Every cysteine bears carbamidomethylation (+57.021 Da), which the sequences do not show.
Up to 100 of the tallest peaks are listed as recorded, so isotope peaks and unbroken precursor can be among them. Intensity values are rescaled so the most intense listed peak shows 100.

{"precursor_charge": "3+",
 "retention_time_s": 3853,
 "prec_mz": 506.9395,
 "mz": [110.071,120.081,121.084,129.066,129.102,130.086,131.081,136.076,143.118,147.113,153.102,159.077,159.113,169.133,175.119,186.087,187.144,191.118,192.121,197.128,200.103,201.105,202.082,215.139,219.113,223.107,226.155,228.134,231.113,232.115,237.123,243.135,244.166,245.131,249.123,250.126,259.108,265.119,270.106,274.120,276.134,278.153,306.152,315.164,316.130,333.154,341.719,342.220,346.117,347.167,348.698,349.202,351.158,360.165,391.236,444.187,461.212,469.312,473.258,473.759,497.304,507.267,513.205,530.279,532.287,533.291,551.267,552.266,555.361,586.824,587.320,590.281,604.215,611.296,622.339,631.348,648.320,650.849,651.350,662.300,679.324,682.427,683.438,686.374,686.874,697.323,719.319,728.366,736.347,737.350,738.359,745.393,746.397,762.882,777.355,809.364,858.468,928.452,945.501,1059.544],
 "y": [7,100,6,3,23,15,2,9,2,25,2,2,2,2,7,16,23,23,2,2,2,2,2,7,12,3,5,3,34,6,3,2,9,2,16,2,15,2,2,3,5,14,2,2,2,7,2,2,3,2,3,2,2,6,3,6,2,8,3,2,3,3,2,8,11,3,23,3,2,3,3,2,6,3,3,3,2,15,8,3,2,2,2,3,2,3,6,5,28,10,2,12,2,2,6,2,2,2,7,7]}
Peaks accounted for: 120.081 (immonium F); 121.084 (immonium F isotope); 175.119 (y(1)); 191.118 (a(2)); 192.121 (a(2) isotope); 200.103 (internal AGA); 219.113 (b(2)); 276.134 (b(3)); 315.164 (internal LNS); 347.167 (b(4)); 473.258 (y(9)²⁺); 473.759 (y(9)²⁺ isotope); 530.279 (y(10)²⁺); 532.287 (y(5)); 533.291 (y(5) isotope); 586.824 (b(12)²⁺); 587.320 (b(12)²⁺ isotope); 622.339 (y(12)²⁺); 631.348 (y(6)); 650.849 (y(13)²⁺); 651.350 (y(13)²⁺ isotope); 686.374 (y(14)²⁺); 686.874 (y(14)²⁺ isotope); 728.366 (y(7)-NH3); 745.393 (y(7)); 746.397 (y(7) isotope); 858.468 (y(8)); 945.501 (y(9)); 1059.544 (y(10))
Best match: FAGALNSLNVGKGDR
ID confidence: confident
Chemical formula: C65H107N21O21
Calculated monoisotopic mass: 1517.7950 Da
Explained intensity: 38%
Bond coverage: 12 of 14
From protein: Acyl-CoA synthetase short-chain family member 3, mitochondrial (NEMVEDRAFT_v1g158601, A7RH51)

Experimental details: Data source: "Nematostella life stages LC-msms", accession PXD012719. Sample species: Nematostella vectensis. The sample was digested using trypsin. The instrument was Q Exactive, and the fragmentation method was HCD.